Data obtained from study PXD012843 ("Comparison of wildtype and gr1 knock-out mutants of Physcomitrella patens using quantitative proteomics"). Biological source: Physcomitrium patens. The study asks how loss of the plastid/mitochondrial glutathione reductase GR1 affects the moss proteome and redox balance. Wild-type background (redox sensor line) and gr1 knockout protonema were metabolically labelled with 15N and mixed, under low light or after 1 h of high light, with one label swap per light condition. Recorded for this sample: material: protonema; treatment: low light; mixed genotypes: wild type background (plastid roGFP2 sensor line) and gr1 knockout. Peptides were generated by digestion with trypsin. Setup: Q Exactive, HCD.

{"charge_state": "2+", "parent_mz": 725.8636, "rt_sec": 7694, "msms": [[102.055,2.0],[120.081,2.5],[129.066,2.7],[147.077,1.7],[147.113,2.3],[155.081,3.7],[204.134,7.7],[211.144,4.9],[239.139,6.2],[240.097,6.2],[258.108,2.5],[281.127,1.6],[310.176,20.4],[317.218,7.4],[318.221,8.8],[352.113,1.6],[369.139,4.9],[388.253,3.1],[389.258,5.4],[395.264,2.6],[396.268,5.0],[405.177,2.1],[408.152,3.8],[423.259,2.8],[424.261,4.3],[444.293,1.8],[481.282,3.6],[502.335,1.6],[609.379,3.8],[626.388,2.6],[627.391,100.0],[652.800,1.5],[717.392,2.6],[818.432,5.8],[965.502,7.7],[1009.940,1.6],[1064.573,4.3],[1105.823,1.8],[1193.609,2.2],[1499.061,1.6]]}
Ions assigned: 444.293 = y4; 717.392 = y7 +SAD; 818.432 = y8 +T; 965.502 = y9 +F; 1064.573 = y10 +V; 1193.609 = y11 +E; 258.108 = b2 +EQ; 240.097 = b2-H2O; 369.139 = b3-H2O; 102.055 = a1; 120.081 = imm F
Top hit: EQEVFTSADLGVR
Match confidence: 99%
Next best: none
Modifications: none | Chemical formula: C62H99N17O23 | Precursor error: +1.8 ppm | Matched intensity: 16% | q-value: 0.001 | Source protein: Cysteine proteinase inhibitor (LOC112292851, A0A2K1JEF1) | Species: Physcomitrium patens | Order taken from the database: E1-Q2, S7-D9, L10-R13